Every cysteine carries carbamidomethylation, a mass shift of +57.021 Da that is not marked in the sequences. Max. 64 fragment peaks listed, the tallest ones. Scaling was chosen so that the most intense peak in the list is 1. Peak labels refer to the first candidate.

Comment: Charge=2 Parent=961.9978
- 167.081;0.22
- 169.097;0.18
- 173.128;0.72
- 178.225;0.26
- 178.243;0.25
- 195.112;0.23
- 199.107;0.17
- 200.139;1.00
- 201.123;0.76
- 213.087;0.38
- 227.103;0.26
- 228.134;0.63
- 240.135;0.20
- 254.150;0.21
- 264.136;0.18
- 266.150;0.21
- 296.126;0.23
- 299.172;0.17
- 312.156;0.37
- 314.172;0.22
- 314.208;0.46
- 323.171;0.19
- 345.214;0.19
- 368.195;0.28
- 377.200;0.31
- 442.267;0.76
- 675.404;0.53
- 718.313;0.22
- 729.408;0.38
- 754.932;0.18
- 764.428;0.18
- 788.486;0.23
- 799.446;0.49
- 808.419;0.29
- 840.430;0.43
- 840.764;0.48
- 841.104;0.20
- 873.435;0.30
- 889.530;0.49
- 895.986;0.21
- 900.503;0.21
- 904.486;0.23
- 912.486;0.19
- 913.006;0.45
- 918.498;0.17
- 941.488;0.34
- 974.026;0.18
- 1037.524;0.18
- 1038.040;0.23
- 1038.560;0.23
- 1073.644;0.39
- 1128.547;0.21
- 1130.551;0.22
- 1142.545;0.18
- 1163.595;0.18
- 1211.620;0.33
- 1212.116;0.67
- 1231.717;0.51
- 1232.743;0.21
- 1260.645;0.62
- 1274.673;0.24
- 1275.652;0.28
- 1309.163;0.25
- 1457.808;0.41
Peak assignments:
y3 377.200
y6 675.404
y7 788.486
y8 889.530
y10 1073.644
y12 1231.717
y14 1457.808
y14^2 729.408
b2 228.134
b3 299.172
y16-H3PO4^2 799.446
b4-H3PO4 368.195
b11-H3PO4 1037.524
a2 200.139
prec-H3PO4^2 913.006
First choice: NLAS[+79.9663]PEGTLATLGLKTEK (confidence 0.99)
Chemical formula: C80H140N21O31P
Precursor mass error: +2.5 ppm
Matched intensity: 31%
Protein match: DmX-like protein 2 (Dmxl2, Q8BPN8)
Protein's organism: Mus musculus
Measured neutral mass: 1921.981 Da

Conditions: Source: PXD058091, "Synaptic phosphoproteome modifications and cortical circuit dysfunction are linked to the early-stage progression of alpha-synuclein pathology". Sample from Mus musculus. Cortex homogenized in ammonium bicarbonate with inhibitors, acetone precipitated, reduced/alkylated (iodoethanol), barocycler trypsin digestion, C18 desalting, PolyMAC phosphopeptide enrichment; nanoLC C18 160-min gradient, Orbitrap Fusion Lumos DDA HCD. Recorded for this sample: strain: C57; material: sensorimotor cortex homogenate; treatment: monomeric alpha-synuclein (control); time: 3 months post-injection; extract: phosphopeptide enrichment (PolyMAC). Proteolytic enzyme: trypsin. Spectra were acquired by HCD fragmentation; the instrument was Orbitrap Fusion Lumos.